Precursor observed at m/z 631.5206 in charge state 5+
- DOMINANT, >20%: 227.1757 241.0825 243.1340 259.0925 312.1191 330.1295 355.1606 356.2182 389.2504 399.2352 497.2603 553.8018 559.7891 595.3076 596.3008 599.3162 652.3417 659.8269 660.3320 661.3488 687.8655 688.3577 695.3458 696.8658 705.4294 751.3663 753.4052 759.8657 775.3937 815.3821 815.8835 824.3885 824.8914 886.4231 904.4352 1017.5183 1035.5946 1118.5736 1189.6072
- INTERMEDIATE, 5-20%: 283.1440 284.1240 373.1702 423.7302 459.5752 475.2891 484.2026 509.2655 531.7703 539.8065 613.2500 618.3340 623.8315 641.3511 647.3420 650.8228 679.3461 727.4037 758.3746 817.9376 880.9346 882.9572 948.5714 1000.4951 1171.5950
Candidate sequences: unknown

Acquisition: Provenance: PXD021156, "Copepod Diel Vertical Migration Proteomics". The sample was prepared from Pleuromamma xiphias. The sample: material: whole body (single copepod); setting: open ocean, subtropical Atlantic, plankton tow. The digestion used trypsin. For these measurements the instrument was Q Exactive and fragmentation was done by HCD.